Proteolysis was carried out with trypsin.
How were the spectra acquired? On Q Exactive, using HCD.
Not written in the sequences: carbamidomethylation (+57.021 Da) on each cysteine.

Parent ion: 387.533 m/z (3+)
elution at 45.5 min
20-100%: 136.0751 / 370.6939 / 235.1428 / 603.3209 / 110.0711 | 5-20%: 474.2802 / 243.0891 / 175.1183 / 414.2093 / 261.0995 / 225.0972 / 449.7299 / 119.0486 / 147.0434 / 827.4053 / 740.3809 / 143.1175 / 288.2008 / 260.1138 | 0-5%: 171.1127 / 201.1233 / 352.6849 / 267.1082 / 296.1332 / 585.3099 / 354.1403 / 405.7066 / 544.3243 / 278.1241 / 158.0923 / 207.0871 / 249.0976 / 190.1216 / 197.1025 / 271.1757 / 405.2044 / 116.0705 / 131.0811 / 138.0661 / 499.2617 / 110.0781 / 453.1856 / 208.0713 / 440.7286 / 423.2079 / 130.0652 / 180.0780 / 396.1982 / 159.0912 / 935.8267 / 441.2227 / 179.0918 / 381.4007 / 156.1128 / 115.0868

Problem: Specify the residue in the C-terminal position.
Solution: Arginine (R).

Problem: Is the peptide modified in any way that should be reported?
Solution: No, there is none to report.

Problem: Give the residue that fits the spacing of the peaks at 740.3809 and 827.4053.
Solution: Gap of 87.0244 observed, consistent with residue mass 87.0320 for serine (S).

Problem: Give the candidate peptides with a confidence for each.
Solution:
1. YVASHEWLR | firm, 99%

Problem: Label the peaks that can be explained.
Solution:
- imm. H, 110.0711
- imm. Y, 136.0751
- internal VA-CO, 143.1175
- y(1)-NH3, 158.0923
- imm. W, 159.0912
- internal VA, 171.1127
- y(1), 175.1183
- internal SH-CO, 197.1025
- internal SH-H2O, 207.0871
- internal SH, 225.0972
- a(2), 235.1428
- internal HE-H2O, 249.0976
- internal HE, 267.1082
- y(2)-NH3, 271.1757
- internal ASH-H2O, 278.1241
- y(2), 288.2008
- internal ASH, 296.1332
- internal SHE, 354.1403
- y(5)++, 370.6939
- y(6)-H2O++, 405.2044
- y(6)++, 414.2093
- y(7)++, 449.7299
- internal HEW, 453.1856
- y(3), 474.2802
- y(8)++, 499.2617
- y(4)-H2O, 585.3099
- y(4), 603.3209
- y(5), 740.3809
- y(6), 827.4053